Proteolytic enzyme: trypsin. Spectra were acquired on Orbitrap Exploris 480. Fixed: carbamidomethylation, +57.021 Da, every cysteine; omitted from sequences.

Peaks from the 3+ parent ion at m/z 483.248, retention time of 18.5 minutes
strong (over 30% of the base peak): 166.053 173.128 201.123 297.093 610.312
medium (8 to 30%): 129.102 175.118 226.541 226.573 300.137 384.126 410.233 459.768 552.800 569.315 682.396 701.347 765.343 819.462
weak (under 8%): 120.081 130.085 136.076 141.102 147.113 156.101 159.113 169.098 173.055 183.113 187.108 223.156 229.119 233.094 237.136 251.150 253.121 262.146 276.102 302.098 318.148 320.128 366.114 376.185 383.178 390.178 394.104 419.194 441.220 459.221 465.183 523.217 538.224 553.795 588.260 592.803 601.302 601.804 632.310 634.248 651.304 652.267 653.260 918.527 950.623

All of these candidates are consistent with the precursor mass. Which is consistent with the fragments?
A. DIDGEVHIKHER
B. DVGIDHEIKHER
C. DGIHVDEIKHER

Best fit: A

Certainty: 0.99
Explained peaks:
175.12	y1
201.12	a2
229.12	b2
302.10	DGE internal
410.23	y6²⁺
441.22	y3
459.77	y7²⁺
552.80	y9²⁺
569.32	y4
601.30	y10-H2O²⁺
601.80	y10-NH3²⁺
610.31	y10²⁺
682.40	y5
819.46	y6
918.53	y7